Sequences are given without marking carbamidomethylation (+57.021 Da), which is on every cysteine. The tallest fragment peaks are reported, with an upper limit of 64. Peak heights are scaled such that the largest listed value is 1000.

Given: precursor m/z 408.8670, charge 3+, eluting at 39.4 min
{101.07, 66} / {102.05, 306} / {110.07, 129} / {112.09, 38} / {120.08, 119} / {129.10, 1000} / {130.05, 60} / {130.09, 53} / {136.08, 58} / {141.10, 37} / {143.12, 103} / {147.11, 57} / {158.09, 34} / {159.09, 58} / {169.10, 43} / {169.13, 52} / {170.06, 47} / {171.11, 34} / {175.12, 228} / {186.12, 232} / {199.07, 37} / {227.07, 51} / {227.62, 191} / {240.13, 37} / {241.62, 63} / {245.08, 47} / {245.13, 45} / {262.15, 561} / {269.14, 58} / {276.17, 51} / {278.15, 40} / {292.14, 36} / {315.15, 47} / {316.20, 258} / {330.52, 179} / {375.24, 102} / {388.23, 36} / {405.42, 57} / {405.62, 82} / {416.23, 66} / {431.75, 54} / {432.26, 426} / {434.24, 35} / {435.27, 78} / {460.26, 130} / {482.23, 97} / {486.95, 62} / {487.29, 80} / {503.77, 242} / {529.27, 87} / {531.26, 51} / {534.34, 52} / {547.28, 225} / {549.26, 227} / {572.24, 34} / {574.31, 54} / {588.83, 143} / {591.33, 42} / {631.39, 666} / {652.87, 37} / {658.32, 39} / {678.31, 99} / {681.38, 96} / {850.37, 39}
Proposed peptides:
* KFGTDEDGLSR - confident
Error: +0.8 ppm
Intensity explained: 36%
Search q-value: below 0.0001
Precursor neutral mass: 1223.579 Da
Peak assignments:
175.12	y1
262.15	y2
375.24	y3
432.26	y4
547.28	y5
276.17	b2
434.24	b4
549.26	b5
678.31	b6
482.23	b9^2+
158.09	y1-NH3
245.13	y2-NH3
529.27	y5-H2O
658.32	y6-H2O
416.23	b4-H2O
531.26	b5-H2O
102.05	imm(E)
112.09	imm(R-NH3)
120.08	imm(F)

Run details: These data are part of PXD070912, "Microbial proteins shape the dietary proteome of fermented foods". Enzymatic digestion was performed using trypsin. Instrument used: Orbitrap Exploris 480. Fragmentation used: HCD.